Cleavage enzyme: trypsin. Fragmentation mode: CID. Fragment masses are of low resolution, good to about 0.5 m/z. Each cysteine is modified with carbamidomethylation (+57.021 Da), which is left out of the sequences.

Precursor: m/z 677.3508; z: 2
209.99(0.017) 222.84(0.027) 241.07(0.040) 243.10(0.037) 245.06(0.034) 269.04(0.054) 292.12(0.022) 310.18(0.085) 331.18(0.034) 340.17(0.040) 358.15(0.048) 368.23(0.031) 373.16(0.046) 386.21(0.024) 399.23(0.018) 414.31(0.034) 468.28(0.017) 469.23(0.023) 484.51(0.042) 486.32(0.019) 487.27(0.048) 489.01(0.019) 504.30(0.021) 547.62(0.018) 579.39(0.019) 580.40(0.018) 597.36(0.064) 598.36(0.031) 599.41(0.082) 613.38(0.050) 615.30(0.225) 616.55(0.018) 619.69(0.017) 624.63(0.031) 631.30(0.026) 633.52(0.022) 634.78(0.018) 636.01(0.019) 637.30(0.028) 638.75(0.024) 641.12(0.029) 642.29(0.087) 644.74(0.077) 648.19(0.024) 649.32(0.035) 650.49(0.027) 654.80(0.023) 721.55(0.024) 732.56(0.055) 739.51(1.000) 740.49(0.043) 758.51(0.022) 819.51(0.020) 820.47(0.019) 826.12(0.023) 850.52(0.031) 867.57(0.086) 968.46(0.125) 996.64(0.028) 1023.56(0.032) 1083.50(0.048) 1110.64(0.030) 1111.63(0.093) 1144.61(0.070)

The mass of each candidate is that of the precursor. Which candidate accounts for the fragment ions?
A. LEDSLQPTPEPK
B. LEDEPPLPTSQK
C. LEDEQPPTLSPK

Candidate C. In terms of matched b and y ions, the counts are 6 for A, 7 for B and 12 for C.

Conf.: near certain, 99%
Annotation: 331.18 = y3 | 642.29 = y6 | 739.51 = y7 | 867.57 = y8 | 996.64 = y9 | 1111.63 = y10 | 243.10 = b2 | 358.15 = b3 | 487.27 = b4 | 615.30 = b5 | 1023.56 = b9 | 1110.64 = b10 | 721.55 = y7-H2O | 850.52 = y8-NH3 | 340.17 = b3-H2O | 469.23 = b4-H2O | 597.36 = b5-H2O | 740.49 = y7 M+1